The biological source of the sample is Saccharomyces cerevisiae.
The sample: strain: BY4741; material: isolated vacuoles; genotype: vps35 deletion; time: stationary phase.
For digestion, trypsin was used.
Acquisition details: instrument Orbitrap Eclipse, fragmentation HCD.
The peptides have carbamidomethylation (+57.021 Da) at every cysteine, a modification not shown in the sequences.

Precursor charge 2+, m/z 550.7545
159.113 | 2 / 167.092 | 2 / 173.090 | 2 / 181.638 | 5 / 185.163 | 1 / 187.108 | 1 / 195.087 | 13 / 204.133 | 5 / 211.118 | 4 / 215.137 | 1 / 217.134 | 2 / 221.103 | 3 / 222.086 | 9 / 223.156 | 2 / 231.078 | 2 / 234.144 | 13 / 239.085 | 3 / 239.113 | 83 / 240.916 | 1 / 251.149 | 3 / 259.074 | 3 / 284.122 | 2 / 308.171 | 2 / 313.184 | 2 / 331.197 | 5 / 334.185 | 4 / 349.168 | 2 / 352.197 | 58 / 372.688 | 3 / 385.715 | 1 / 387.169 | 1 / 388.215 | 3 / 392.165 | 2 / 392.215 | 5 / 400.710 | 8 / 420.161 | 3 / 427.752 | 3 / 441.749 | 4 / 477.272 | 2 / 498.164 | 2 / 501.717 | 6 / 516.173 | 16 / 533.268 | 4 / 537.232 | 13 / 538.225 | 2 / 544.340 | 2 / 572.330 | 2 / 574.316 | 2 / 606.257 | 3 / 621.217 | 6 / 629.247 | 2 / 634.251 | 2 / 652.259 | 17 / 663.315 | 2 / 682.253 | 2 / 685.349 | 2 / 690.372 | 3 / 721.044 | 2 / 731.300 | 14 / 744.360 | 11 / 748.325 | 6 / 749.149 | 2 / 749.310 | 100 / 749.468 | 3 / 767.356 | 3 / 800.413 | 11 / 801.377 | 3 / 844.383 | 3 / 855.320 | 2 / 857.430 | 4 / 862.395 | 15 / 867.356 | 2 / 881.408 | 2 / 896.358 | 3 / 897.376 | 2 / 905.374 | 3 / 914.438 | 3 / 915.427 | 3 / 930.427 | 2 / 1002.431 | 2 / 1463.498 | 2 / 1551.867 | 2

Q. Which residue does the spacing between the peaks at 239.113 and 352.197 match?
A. The residue mass of leucine or isoleucine (L/I) is 113.084, which matches the gap of 113.084.

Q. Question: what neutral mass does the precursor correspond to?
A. Taking the proton mass 1.00728 off the m/z and then multiplying by 2 gives 1099.494 Da.

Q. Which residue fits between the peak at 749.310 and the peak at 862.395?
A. Gap: 113.085 | Match: leucine or isoleucine (L/I) | Residue mass: 113.084

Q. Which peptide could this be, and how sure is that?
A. THIPN(deam)GMDSK [0.99]

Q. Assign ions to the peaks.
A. 211.118 a2; 221.103 b2-H2O; 223.156 int(HI-CO); 234.144 y2; 239.113 b2; 251.149 int(HI); 334.185 b3-H2O; 349.168 y3; 352.197 b3; 516.173 int(PN(deam)GMD); 537.232 y5; 634.251 y6-H2O; 652.259 y6; 731.300 y7-H2O; 749.310 y7; 844.383 y8-H2O; 862.395 y8; 867.356 b8

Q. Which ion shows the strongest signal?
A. Peak at m/z 749.310, assigned y7: the last 7 residues (PNGMDSK), charge 1+.

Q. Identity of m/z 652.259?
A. The identity of the m/z 652.259 peak is y6: the last 6 residues (NGMDSK), charge 1+.